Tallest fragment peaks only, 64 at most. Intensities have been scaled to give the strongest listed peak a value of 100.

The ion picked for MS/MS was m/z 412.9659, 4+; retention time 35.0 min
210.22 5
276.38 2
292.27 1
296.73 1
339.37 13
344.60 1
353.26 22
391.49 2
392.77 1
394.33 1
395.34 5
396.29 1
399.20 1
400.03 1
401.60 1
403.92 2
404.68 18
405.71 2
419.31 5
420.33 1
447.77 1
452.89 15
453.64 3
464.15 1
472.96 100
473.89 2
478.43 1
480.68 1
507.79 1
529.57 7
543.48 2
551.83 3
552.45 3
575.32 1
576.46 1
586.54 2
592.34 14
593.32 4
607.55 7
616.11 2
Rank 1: KFW[Oxidation]NIFHLQPM[Oxidation]R
Estimated probability: 35%
Also possible: KFW[Oxidation]NLFHLQPM[Oxidation]R (confidence 35%)
Marked peaks (top candidate):
- 419.31: y3
- 210.22: y3^2+
- 472.96: y7^2+
- 529.57: y8^2+
- 586.54: y9^2+
- 592.34: b4
- 551.83: b8^2+
- 616.11: b9^2+
- 353.26: b5^2+ or y8^3+
- 420.33: y3 isotope
- 593.32: b4 isotope

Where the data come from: The sample was obtained from Arabidopsis thaliana. Sample details: material: recombinant phototropin2 protein; genotype: wild type Phot2. Cleavage enzyme: trypsin. These are CID spectra acquired on LTQ Orbitrap. Fragment m/z values are accurate only to about 0.5.